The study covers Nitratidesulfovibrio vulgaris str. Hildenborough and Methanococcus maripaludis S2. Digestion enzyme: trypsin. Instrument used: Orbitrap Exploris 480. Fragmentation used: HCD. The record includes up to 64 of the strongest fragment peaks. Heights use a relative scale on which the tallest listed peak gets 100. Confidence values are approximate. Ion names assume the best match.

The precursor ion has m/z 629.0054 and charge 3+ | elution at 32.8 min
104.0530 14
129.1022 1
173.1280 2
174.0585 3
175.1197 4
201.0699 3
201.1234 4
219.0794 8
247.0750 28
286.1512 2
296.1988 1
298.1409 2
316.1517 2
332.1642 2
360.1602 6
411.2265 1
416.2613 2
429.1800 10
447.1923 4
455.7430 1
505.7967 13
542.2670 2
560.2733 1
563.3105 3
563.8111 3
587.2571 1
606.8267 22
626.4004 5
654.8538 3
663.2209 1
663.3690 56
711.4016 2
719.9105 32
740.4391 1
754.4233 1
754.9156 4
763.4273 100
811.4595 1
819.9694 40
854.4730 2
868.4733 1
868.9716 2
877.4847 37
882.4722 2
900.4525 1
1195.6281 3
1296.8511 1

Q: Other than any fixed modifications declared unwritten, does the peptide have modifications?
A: Nope.

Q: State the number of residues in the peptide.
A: Residues: 16.

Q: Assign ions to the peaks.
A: 175.1197 (y_1 +R); 416.2613 (y_3 +LQ); 626.4004 (y_5 +PL); 740.4391 (y_6 +N); 505.7967 (y_8^2+ +RN); 563.3105 (y_9^2+ +D); 606.8267 (y_10^2+ +S); 663.3690 (y_11^2+ +I); 719.9105 (y_12^2+ +I); 763.4273 (y_13^2+ +S); 819.9694 (y_14^2+ +I); 877.4847 (y_15^2+ +D); 247.0750 (b_2 +MD); 360.1602 (b_3 +I); 447.1923 (b_4 +S); 560.2733 (b_5 +I); 286.1512 (y_2-NH3); 1195.6281 (y_10-NH3); 654.8538 (y_11-NH3^2+); 711.4016 (y_12-NH3^2+); 754.4233 (y_13-H2O^2+); 754.9156 (y_13-NH3^2+); 811.4595 (y_14-NH3^2+); 868.4733 (y_15-H2O^2+); 868.9716 (y_15-NH3^2+); 429.1800 (b_4-H2O); 542.2670 (b_5-H2O); 219.0794 (a_2); 332.1642 (a_3); 173.1280 (int IS-CO); 201.1234 (int IS); 298.1409 (int DIS-H2O); 316.1517 (int DIS); 104.0530 (Imm-M); 563.8111 (y_9^2+ isotope)

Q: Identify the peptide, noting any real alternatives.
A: MDISIISDRNNPLLQR - 99%